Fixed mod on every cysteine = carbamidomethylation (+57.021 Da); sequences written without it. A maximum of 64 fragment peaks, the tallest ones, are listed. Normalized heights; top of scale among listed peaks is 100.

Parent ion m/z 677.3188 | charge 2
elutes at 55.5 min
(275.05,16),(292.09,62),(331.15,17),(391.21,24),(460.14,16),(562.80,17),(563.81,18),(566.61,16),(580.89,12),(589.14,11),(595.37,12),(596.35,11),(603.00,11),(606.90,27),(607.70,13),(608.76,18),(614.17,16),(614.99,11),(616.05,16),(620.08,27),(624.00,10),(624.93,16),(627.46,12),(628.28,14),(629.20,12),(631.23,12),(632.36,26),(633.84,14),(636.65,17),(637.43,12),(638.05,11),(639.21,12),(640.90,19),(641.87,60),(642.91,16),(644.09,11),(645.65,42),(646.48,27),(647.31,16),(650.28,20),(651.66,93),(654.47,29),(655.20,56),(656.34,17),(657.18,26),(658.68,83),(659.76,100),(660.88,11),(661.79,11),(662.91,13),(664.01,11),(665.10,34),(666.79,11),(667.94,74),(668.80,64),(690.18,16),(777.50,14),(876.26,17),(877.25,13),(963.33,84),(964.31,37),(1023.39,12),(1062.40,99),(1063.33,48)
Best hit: YQVSWTEEPSK
Conf.: high
Close rivals: n/a
Calculated mass: 1352.6248 Da | Error: -1.3 ppm | Intensity explained: 31% | Backbone bonds with an ion: 5 of 10 | Precursor neutral mass: 1352.623 Da | Stretches of unproven order: Y1-Q2, S4-W5, P9-K11
Peak assignments: 275.05 b2-NH3, 292.09 b2, 331.15 y3, 391.21 b3, 460.14 y4 or b4-H2O, 589.14 y5, 667.94 p-H2O^2, 690.18 y6, 876.26 y7 or b7-H2O, 963.33 y8, 964.31 y8 M+1, 1023.39 b8, 1062.40 y9, 1063.33 y9 M+1

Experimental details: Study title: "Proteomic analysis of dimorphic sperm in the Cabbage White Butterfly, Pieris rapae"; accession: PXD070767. The sample was obtained from Pieris rapae rapae. Experimental condition: health: wild-caught adult male. The proteins had been digested by trypsin. Instrument: Orbitrap Fusion Lumos (fragmentation by CID). Fragment m/z values are accurate only to about 0.5.